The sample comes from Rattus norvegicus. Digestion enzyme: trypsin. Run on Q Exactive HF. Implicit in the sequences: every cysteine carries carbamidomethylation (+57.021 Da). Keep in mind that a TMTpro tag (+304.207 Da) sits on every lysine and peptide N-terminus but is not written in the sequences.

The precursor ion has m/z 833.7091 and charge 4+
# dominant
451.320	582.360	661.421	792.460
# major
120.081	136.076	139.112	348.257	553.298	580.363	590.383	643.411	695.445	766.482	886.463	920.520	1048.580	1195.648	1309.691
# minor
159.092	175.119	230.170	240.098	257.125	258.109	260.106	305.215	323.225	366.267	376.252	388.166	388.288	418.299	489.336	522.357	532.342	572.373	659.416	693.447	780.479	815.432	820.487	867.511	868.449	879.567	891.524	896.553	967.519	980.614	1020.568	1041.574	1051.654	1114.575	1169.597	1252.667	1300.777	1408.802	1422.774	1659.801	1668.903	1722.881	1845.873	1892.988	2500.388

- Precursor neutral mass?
  Applying (m/z − 1.00728) × 4 yields 3330.807 Da.

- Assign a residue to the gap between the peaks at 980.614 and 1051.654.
  A residue mass of 71.037, that of alanine (A), matches the observed gap of 71.040.

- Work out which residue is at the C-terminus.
  The residue is lysine (K).

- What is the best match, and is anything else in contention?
  AITAMQQFGGLETTGILDEATLALMK, probability 99%

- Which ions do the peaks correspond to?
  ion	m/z
F immonium	120.081
internal QQ	257.125
internal MQ	260.106
tag ion	305.215
a1	348.257
b1	376.252
internal MQQ	388.166
y1	451.320
b2	489.336
b3-H2O	572.373
y2	582.360
b3	590.383
b4-H2O	643.411
b4	661.421
y3	695.445
y4	766.482
b5	792.460
y5	879.567
b6	920.520
y6	980.614
b7	1048.580
y7	1051.654
b8	1195.648
b9	1252.667
b10	1309.691
y10	1408.802
b11	1422.774

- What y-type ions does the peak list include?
  y1, y2, y3, y4, y5, y6, y7 and y10.

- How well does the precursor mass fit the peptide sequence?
  Calculated m/z: 833.7089; error: +0.3 ppm.

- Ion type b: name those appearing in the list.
  b1, b2, b3, b4, b5, b6, b7, b8, b9, b10 and b11.